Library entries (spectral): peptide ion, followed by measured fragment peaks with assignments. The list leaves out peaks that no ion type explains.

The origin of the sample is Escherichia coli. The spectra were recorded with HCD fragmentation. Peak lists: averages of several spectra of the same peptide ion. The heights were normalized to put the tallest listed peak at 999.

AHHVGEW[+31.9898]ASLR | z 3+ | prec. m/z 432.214
(102.055,275) = immonium E
(110.072,822) = immonium H
(158.092,156) = y1-NH3
(159.077,108) = int(AS)
(175.119,801) = y1
(187.072,147) = int(GE)
(209.103,338) = b2
(209.140,201) = int(HV-CO)
(237.135,249) = int(HV)
(271.177,106) = y2-NH3
(275.125,156) = int(HH)
(288.203,261) = y2
(328.152,411) = b3-H2O
(346.162,714) = b3
(375.235,927) = y3
(445.231,150) = b4
(446.273,999) = y4
(502.252,106) = b5
(631.295,136) = b6
(647.315,191) = y5-NH3
(664.341,255) = y5
(850.405,196) = y7
Match confidence: 99%

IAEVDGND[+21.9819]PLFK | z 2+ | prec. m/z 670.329
(102.055,245) = immonium E
(120.081,999) = immonium F
(129.103,684) = y1-H2O
(130.087,439) = y1-NH3
(147.113,686) = y1
(157.134,682) = a2
(173.092,149) = int(AE-CO)
(183.150,189) = int(PL-CO)
(185.129,741) = b2
(201.087,200) = int(AE)
(211.145,230) = int(PL)
(294.182,553) = y2
(314.173,198) = b3
(504.319,241) = y4
(812.391,458) = y7
(836.341,907) = b8
(927.420,281) = y8
(1026.489,228) = y9
(1155.530,234) = y10
(1226.569,343) = y11
Match confidence: 99%

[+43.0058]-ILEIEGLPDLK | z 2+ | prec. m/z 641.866
(102.055,39) = immonium E
(129.102,696) = a1
(130.087,32) = y1-NH3
(147.113,81) = y1
(157.097,650) = b1
(187.071,30) = int(EG)
(213.087,170) = int(PD)
(215.139,144) = int(LE-CO)
(225.123,39) = int(LE-H2O)
(242.186,61) = a2
(243.134,461) = int(LE)
(260.197,435) = y2
(270.181,588) = b2
(300.155,101) = int(IEG)
(326.171,144) = int(LPD)
(356.218,144) = int(LEI)
(371.229,28) = a3
(375.224,51) = y3
(399.224,513) = b3
(429.198,45) = int(EIEG)
(454.266,85) = y4-H2O
(472.276,999) = y4
(512.307,95) = b4
(585.361,68) = y5
(753.414,90) = y7-H2O
(771.424,363) = y7
(884.508,314) = y8
(995.538,48) = y9-H2O
(1013.551,191) = y9
(1126.635,116) = y10
Match confidence: 99%